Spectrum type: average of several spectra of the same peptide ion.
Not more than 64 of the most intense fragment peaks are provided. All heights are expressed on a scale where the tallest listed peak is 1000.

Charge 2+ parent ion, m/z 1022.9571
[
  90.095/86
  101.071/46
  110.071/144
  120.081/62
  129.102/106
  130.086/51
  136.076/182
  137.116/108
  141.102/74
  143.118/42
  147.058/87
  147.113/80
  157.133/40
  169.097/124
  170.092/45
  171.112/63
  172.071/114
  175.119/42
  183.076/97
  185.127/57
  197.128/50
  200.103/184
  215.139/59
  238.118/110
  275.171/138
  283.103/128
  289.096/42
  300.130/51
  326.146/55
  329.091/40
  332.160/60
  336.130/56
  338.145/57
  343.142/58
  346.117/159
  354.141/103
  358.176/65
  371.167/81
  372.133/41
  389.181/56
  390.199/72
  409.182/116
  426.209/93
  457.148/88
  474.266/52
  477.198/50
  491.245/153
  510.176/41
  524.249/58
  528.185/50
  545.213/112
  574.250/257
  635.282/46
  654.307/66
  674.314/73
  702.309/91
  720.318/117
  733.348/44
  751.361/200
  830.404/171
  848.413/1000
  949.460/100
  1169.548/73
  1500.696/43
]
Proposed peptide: AQGNM[Carbamyl]PAYGYTPPYTDGAK
Match confidence: 99%
PTMs: carbamylation on M5
Elemental formula: C90H129N23O30S
Cleavages seen: 12 of 18
Source protein: Periplasmic oligopeptide-binding protein OppA (oppA, P23843)
Position in protein: 334-352
Protein's organism: Escherichia coli
Order taken from the database: A1-Q2, G3-N4, P6-Y8, G9-Y10, G17-A18
Ion assignments: 101.071 is imm Q | 129.102 is y1-H2O | 130.086 is y1-NH3 | 136.076 is imm Y | 141.102 is PA-CO internal | 147.113 is y1 | 169.097 is PA internal | 172.071 is GN internal | 183.076 is b2-NH3 | 200.103 is b2 | 275.171 is y3 | 289.096 is NM[Carbamyl] internal | 300.130 is QGN internal | 332.160 is PAY internal | 343.142 is M[Carbamyl]PA internal | 346.117 is GNM[Carbamyl] internal | 354.141 is b4-NH3 | 358.176 is PPY internal | 371.167 is b4 | 389.181 is PAYG internal | 390.199 is y4 | 477.198 is PYTD internal | 491.245 is y5 | 528.185 is b5-NH3 | 545.213 is b5 | 574.250 is PPYTD internal | 654.307 is y6 | 733.348 is y7-H2O | 751.361 is y7 | 830.404 is y8-H2O | 848.413 is y8 | 949.460 is y9 | 1169.548 is y11 | 1500.696 is y14

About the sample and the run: Sampled organism(s): Escherichia coli. MS/MS fragmentation: HCD.